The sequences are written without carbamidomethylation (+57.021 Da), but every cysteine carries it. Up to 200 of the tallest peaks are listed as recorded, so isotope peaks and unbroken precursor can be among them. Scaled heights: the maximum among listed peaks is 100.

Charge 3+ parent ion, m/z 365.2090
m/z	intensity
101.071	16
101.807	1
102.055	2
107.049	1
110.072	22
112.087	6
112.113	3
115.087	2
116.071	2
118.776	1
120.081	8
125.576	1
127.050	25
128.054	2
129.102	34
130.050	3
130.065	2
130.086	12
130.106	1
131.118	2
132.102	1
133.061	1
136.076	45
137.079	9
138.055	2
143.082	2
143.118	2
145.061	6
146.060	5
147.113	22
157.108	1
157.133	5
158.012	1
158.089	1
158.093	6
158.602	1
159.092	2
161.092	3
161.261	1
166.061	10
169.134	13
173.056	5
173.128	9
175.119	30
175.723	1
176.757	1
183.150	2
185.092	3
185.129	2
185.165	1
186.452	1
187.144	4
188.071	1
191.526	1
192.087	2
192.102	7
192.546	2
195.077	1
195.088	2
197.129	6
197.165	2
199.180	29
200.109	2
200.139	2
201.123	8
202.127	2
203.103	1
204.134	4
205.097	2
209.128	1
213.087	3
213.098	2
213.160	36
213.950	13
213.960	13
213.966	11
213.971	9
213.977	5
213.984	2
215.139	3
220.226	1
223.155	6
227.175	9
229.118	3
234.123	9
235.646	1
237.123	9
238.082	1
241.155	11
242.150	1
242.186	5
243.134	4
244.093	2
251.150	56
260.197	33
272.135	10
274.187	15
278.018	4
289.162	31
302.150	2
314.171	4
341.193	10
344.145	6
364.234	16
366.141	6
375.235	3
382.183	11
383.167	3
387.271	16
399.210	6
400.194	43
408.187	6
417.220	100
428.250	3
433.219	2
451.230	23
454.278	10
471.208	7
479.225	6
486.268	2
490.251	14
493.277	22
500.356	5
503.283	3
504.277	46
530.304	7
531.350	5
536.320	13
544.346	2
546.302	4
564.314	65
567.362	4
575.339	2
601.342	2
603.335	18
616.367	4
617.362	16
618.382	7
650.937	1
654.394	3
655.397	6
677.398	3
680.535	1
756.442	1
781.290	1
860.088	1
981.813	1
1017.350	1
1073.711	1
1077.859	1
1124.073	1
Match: IHIEALQNR
Posterior probability: 0.99
Alternative assignments: none found
Modified residues: none
Theoretical neutral mass: 1092.6040 Da
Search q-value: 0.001
Order not fixed by the main ion series: I1-H2, I3-E4
Fragment ions: imm(Q) at 101.071, imm(E) at 102.055, imm(H) at 110.072, imm(R-NH3) at 112.087, y1-H2O+ at 157.108, y1-NH3+ at 158.093, y1+ at 175.119, a2+ at 223.155, b2+ at 251.150, y2-NH3+ at 272.135, y2+ at 289.162, int. IEA at 314.171, y3-H2O+ at 399.210, y3-NH3+ at 400.194, y3+ at 417.220, int. HIEA at 451.230, b4+ at 493.277, y4+ at 530.304, a5+ at 536.320, b5-H2O+ at 546.302, b5+ at 564.314, y5+ at 601.342, b6+ at 677.398

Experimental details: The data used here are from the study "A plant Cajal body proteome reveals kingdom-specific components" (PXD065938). The material is from Nicotiana benthamiana. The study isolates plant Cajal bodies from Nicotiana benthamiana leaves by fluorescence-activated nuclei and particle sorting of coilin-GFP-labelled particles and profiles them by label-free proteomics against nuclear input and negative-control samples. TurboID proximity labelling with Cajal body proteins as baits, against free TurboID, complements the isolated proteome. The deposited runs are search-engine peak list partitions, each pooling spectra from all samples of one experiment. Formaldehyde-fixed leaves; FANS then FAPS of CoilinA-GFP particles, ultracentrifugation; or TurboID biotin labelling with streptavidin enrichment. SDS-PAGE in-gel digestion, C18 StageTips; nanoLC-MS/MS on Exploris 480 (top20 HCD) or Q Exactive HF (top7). Sample details: material: leaf; extract: streptavidin-enriched biotinylated proteins; treatment: biotin labelling; method: Q Exactive HF, top7; pooled peak list. The digestion used trypsin. Peaks come from MaxQuant's processed lists, in which most multiply charged fragments are given as 1+.